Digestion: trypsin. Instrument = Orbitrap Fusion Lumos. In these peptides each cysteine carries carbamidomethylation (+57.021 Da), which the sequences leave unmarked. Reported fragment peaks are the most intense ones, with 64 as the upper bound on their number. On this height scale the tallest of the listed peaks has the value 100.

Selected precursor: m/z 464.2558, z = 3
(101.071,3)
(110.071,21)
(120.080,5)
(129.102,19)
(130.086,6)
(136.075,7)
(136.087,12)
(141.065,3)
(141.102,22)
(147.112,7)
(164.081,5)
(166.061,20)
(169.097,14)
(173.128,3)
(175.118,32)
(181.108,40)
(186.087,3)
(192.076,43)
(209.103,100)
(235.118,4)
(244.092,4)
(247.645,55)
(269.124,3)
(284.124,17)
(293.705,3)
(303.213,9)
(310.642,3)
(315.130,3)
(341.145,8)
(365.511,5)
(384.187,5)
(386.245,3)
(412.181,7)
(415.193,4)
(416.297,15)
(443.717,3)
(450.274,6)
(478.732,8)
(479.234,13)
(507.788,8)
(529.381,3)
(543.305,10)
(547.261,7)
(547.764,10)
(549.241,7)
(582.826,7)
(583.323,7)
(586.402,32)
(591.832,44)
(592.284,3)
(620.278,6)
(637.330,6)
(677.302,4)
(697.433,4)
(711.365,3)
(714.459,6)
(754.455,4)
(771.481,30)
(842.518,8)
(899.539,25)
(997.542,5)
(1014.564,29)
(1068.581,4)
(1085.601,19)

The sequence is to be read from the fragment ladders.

A precursor at m/z 464.2558 with charge 3+ means a neutral mass of 1389.746 Da.

Start at 19.018 (water plus a proton) and follow the y series from the C-terminus:
y1 175.118: +156.100 = R
y2 303.213: +128.095 = K
y3 416.297: +113.084 = L/I
y4 529.381: +113.084 = L/I
y5 586.402: +57.021 = G
y6 714.459: +128.057 = Q
y7 771.481: +57.022 = G
y8 842.518: +71.037 = A
y9 899.539: +57.021 = G
y10 1014.564: +115.025 = D
y11 1085.601: +71.037 = A
Last y ion to whole peptide (MH+): 305.15 = a gap, not read here

With a proton (1.007) as the starting point, the b ladder from the N-terminus reads:
b2 209.103: +208.096 = possibly A + H (order not shown)
b(n) 549.241: +340.138 = a gap, not read here
b(n) 620.278: +71.037 = A
b(n) 677.302: +57.024 = G

From b 209.103, y 1085.601 and the neutral mass: 97.06 = P

What the steps support is {208.096}PADGAGQGLLKR; they leave the rest open. L stands for leucine or isoleucine, which have the same mass.

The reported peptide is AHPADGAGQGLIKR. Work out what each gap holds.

AH weighs 208.096, for the gap of 208.096.
Its calculated mass is 1389.748 Da, and the precursor gives 1389.746.

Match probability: 0.99
Peak annotations: y_1 +R at 175.118 | y_2 +K at 303.213 | y_3 +I at 416.297 | y_4 +L at 529.381 | y_5 +G at 586.402 | y_5 2+ at 293.705 | y_6 +Q at 714.459 | y_7 +G at 771.481 | y_7 2+ at 386.245 | y_8 +A at 842.518 | y_9 +G at 899.539 | y_9 2+ at 450.274 | y_10 +D at 1014.564 | y_10 2+ at 507.788 | y_11 +A at 1085.601 | y_11 2+ at 543.305 | y_12 2+ +P at 591.832 | b_2 +AH at 209.103 | b_6 at 549.241 | b_7 +A at 620.278 | b_7 2+ at 310.642 | b_8 +G at 677.302 | y_6-NH3 at 697.433 | y_7-NH3 at 754.455 | y_10-NH3 at 997.542 | y_11-NH3 at 1068.581 | y_12-H2O 2+ at 582.826 | y_12-NH3 2+ at 583.323 | b_11-H2O 2+ at 479.234 | a_2 at 181.108 | a_7 at 592.284 | internal PA-CO at 141.102 | internal PA at 169.097 | internal GQ at 186.087 | internal HP at 235.118 | internal ADG at 244.092 | internal PAD at 284.124 | internal ADGA at 315.130 | internal PADG at 341.145 | internal PADGA at 412.181 | imm(Q) at 101.071 | imm(H) at 110.071